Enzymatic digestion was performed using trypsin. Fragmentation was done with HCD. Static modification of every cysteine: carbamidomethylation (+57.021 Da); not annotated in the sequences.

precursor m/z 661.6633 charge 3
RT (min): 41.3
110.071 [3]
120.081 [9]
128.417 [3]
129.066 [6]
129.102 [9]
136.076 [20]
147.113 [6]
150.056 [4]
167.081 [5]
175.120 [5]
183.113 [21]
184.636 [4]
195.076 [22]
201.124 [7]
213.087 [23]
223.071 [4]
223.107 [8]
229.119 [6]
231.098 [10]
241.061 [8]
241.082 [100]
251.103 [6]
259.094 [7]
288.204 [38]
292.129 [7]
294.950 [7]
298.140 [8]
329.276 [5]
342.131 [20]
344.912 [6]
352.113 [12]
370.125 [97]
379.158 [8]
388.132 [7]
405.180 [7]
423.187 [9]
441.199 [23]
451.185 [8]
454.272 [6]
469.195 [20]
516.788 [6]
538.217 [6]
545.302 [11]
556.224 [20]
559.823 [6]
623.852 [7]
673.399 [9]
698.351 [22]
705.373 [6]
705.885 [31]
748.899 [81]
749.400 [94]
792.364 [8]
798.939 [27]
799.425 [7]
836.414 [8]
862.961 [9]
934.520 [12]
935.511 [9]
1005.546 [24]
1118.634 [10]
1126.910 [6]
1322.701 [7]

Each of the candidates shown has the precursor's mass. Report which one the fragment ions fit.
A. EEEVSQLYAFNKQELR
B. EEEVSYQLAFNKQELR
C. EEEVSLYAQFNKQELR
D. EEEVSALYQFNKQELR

Answer: B, EEEVSYQLAFNKQELR. The b and y ions that match come to 11 for A, 14 for B, 10 for C and 10 for D.

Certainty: 0.99
Fragment assignments: y1 at 175.120; y2 at 288.204; y4 at 545.302; y5 at 673.399; y7 at 934.520; y8 at 1005.546; y9 at 1118.634; y9^2+ at 559.823; y10^2+ at 623.852; y11^2+ at 705.373; y12^2+ at 748.899; y14^2+ at 862.961; b2 at 259.094; b3 at 388.132; b2-H2O at 241.082; b3-H2O at 370.125; b4-H2O at 469.195; b5-H2O at 556.224; a2 at 231.098; EV-CO internal at 201.124; SY-CO internal at 223.107; EV internal at 229.119; SY internal at 251.103; YQ internal at 292.129; imm. F at 120.081; imm. Y at 136.076; y12^2+ isotope at 749.400